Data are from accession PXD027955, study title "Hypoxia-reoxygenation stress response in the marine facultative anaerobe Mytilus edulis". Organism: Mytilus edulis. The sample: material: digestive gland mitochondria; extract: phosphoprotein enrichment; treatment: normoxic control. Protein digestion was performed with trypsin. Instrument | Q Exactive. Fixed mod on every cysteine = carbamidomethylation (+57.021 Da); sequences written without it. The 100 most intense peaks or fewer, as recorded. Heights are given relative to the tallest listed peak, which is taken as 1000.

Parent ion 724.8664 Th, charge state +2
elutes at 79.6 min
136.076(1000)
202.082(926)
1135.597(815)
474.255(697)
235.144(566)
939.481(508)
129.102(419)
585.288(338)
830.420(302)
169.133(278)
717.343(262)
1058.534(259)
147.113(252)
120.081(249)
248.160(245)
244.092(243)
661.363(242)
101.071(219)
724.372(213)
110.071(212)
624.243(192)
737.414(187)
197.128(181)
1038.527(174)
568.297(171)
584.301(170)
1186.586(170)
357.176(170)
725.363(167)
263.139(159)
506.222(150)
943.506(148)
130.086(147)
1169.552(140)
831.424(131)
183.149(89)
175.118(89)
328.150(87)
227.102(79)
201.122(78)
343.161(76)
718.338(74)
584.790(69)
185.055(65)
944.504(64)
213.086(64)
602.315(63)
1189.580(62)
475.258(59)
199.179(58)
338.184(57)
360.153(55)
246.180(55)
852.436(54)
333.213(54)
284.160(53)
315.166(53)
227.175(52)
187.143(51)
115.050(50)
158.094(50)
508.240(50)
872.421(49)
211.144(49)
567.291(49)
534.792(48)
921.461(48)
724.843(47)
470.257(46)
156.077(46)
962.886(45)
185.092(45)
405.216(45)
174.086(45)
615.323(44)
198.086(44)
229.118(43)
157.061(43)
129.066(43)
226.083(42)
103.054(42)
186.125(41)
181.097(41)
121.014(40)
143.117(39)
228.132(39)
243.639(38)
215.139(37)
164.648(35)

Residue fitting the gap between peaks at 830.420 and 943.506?
Spacing 113.086 -> leucine or isoleucine (L/I), residue mass 113.084.

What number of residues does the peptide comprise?
The peptide has 12 residues.

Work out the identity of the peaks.
147.113: y1 +K; 248.160: y2 +T; 474.255: y4 +PE; 602.315: y5 +Q; 717.343: y6 +D; 830.420: y7 +L; 943.506: y8 +L; 1058.534: y9 +D; 1186.586: y10 +Q; 263.139: b2 +YV; 506.222: b4 +QD; 129.102: y1-H2O; 130.086: y1-NH3; 584.301: y5-H2O; 585.288: y5-NH3; 1169.552: y10-NH3; 584.790: y10-H2O++; 235.144: a2; 199.179: int(LL-CO); 201.122: int(DL-CO); 227.102: int(PE); 227.175: int(LL); 228.132: int(VQ); 229.118: int(DL); 244.092: int(QD); 328.150: int(PET); 343.161: int(VQD); 357.176: int(QDL); 470.257: int(QDLL); 101.071: imm. Q; 136.076: imm. Y; 475.258: y4 13C; 831.424: y7 13C; 944.504: y8 13C

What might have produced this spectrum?
YVQDLLDQPETK
Est. probability: 0.99

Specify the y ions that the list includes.
y1, y2, y4, y5, y6, y7, y8, y9 and y10.

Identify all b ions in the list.
b2 and b4.

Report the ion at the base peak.
m/z 136.076: imm. Y, the immonium ion of tyrosine.